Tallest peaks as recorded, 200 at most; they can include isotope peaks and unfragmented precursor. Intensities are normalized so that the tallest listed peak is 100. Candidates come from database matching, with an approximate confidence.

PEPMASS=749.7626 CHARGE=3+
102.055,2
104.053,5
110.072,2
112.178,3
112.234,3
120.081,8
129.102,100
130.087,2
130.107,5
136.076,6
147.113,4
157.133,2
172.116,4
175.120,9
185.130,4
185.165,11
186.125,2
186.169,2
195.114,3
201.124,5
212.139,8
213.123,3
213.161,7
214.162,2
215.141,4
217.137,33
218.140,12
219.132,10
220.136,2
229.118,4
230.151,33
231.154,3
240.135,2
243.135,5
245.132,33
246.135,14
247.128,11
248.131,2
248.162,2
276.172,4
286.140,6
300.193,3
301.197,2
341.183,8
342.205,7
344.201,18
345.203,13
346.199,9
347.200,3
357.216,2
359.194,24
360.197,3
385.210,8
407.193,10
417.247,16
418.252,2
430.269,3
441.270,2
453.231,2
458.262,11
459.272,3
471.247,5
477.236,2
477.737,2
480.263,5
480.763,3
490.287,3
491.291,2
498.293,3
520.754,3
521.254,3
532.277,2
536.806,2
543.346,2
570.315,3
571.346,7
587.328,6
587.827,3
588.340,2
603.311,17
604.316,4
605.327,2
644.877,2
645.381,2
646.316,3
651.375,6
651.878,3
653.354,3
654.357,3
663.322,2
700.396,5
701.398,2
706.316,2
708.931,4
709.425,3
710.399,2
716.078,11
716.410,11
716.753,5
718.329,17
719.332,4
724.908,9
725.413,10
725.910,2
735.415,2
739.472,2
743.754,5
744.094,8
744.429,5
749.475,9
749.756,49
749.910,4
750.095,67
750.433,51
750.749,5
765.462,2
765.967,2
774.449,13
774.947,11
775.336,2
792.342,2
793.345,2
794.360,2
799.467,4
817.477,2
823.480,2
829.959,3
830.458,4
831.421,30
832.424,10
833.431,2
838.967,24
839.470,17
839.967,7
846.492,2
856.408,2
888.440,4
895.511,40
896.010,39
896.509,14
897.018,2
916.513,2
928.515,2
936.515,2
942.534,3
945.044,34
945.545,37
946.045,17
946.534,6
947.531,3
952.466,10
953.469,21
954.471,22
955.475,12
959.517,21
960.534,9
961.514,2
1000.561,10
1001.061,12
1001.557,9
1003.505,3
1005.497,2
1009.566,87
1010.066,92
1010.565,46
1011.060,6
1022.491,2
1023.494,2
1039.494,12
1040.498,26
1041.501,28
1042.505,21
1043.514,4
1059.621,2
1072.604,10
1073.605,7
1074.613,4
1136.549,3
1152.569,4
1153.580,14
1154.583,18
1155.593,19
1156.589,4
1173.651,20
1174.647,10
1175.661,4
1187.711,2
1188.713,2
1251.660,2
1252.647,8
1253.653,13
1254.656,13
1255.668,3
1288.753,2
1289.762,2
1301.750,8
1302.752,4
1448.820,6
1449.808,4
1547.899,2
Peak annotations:
102.055 E immonium
120.081 F immonium
175.120 y1
185.165 internal VL-CO
186.169 internal VL-CO isotope
201.124 internal EV-CO
212.139 b2-H2O
213.123 b2-NH3
213.161 internal VL
214.162 internal VL isotope
215.141 internal TL
229.118 internal EV
230.151 b2
231.154 b2 isotope
243.135 internal LE
276.172 internal FK
341.183 b3-H2O
342.205 internal EVL
357.216 internal KEV
359.194 b3
360.197 b3 isotope
417.247 y3
418.252 y3 isotope
430.269 a4
441.270 internal VLEV
458.262 b4
471.247 internal EVLE
480.263 y8++
480.763 y8++ isotope
532.277 y4
536.806 y9++
571.346 b5
587.328 y10++
587.827 y10++ isotope
588.340 b10++
603.311 y5
604.316 y5 isotope
644.877 b11++
645.381 b11++ isotope
651.375 y11++
651.878 y11++ isotope
700.396 b6
701.398 b6 isotope
708.931 b12++
716.078 y18+++
716.410 y18+++ isotope
718.329 y6
719.332 y6 isotope
724.908 y12++
725.413 y12++ isotope
725.910 y12++ 2nd isotope
743.754 precursor-H2O+++
744.094 precursor-NH3+++
744.429 precursor-NH3+++ isotope
749.756 precursor+++
750.095 precursor+++ isotope
750.433 precursor+++ 2nd isotope
765.462 b13++
765.967 b13++ isotope
774.449 y13++
774.947 y13++ isotope
799.467 b7
829.959 y14-H2O++
830.458 y14-H2O++ isotope
831.421 y7
832.424 y7 isotope
833.431 y7 2nd isotope
838.967 y14++
839.470 y14++ isotope
839.967 y14++ 2nd isotope
895.511 y15++
896.010 y15++ isotope
896.509 y15++ 2nd isotope
897.018 y15++ 3rd isotope
928.515 b8-H2O
945.044 y16++
945.545 y16++ isotope
946.045 y16++ 2nd isotope
946.534 b8
947.531 b8 isotope
959.517 y8
1000.561 y17-H2O++
1001.061 y17-H2O++ isotope
1001.557 y17-H2O++ 2nd isotope
1009.566 y17++
1010.066 y17++ isotope
1010.565 y17++ 2nd isotope
1011.060 y17++ 3rd isotope
1072.604 y9
1073.605 y9 isotope
1074.613 y9 2nd isotope
1173.651 y10
1174.647 y10 isotope
1175.661 y10 2nd isotope
1288.753 b11
1289.762 b11 isotope
1301.750 y11
1302.752 y11 isotope
1448.820 y12
1547.899 y13
ID: TKEVLEVFKTLKLDADLER
ID confidence: 0.99
Modified residues: none
Calculated mass: 2246.2522 Da
Intensity explained: 62%
Bond coverage: 17 of 18
Source protein: Large ribosomal subunit protein uL4 (rpl4, P60846)
Protein positions: 152-170
Taxon: Methanococcus maripaludis
Precursor neutral mass: 2246.266 Da
Residues whose order the peaks leave open: L17-E18
Likely co-fragmented peptide: MIVISPSDYLETK (2+), giving y1 147.113, b2 245.132, y2 248.162, b3 344.201, y4 490.287, y5 653.354, y8 952.466, y9 1039.494

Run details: Species in the dataset: Nitratidesulfovibrio vulgaris str. Hildenborough and Methanococcus maripaludis S2. Sample details: treatment: monoculture; material: whole cells; medium: CCMA medium, anaerobic, 37 °C; time: stationary phase. Proteins were subjected to digestion with trypsin. Recorded with HCD fragmentation (instrument: Orbitrap Exploris 480).